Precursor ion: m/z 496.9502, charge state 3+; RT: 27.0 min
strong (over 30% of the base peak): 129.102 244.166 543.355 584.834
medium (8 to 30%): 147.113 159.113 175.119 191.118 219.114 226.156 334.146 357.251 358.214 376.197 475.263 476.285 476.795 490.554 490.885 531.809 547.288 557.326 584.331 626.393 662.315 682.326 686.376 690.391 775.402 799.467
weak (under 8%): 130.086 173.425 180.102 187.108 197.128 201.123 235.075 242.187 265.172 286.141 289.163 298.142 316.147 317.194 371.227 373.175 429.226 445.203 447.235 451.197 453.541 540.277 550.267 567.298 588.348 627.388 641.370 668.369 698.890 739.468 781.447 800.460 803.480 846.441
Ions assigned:
147.113,y1
244.166,y2
357.251,y3
543.355,y5
690.391,y6
803.480,y7
242.187,b2
371.227,b3
557.326,b5
686.376,b6
799.467,b7
129.102,y1-H2O
130.086,y1-NH3
226.156,y2-H2O
626.393,y6-CH4SO
668.369,b6-H2O
781.447,b7-H2O
334.146,int(M(ox)SV)
Leading candidate: IKESVELM(ox)SVLPK, 0.99
Calculated mass: 1487.8269 Da; Cleavages seen: 9 of 12

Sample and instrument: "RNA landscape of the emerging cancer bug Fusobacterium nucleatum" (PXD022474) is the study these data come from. Species sampled: Fusobacterium nucleatum subsp. nucleatum ATCC 23726. The sample: strain: ATCC 23726. Peptides were produced with trypsin as the protease. Setup: Orbitrap Fusion, HCD.